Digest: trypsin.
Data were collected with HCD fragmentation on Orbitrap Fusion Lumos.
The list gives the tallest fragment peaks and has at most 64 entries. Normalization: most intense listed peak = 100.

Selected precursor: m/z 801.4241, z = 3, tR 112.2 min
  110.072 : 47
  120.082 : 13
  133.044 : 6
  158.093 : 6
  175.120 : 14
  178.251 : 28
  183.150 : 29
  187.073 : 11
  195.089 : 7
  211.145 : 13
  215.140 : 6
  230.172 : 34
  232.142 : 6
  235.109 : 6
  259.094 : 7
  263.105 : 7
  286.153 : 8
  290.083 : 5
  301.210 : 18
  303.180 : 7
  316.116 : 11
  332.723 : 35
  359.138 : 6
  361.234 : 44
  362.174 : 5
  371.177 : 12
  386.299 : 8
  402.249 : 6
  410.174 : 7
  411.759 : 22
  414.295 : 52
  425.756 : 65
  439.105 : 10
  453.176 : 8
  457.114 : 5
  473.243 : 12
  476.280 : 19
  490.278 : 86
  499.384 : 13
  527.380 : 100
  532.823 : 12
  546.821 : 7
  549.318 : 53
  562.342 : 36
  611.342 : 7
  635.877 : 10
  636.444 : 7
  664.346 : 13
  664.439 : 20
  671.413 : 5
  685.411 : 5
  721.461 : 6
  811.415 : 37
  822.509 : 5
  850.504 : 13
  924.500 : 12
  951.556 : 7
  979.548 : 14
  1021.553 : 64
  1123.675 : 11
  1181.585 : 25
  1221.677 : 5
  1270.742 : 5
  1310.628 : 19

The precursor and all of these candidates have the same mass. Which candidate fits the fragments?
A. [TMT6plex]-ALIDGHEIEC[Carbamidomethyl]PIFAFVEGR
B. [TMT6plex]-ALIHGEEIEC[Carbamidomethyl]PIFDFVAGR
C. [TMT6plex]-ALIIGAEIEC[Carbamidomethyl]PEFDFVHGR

Select B ([TMT6plex]-ALIHGEEIEC[Carbamidomethyl]PIFDFVAGR). The matched b and y ions number 6 for A, 25 for B and 5 for C.

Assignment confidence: 99%
Ions assigned:
ion	m/z
imm. H	110.072
imm. F	120.082
imm. C(cam)	133.044
y1-NH3+	158.093
y1+	175.120
int PI-CO	183.150
int GE	187.073
int HG	195.089
int PI	211.145
cleaved tag	230.172
y2+	232.142
int FD-CO	235.109
int EE	259.094
int FD	263.105
y3-NH3+	286.153
int EC[Carbamidomethyl]	290.083
b1+	301.210
y3+	303.180
int GEE	316.116
b4++	332.723
b5++	361.234
int DFV	362.174
int C[Carbamidomethyl]PI	371.177
a2+	386.299
y4+	402.249
int FDF	410.174
b2+	414.295
b6++	425.756
int HGEE	453.176
int PIFD	473.243
b7++	490.278
a3+	499.384
b3+	527.380
b8++	546.821
y5+	549.318
b9++	611.342
a4+	636.444
y6+	664.346
b4+	664.439
b5+	721.461
y7+	811.415
a6+	822.509
b6+	850.504
y8+	924.500
a7+	951.556
b7+	979.548
y9+	1021.553
y10+	1181.585
b9+	1221.677
y11+	1310.628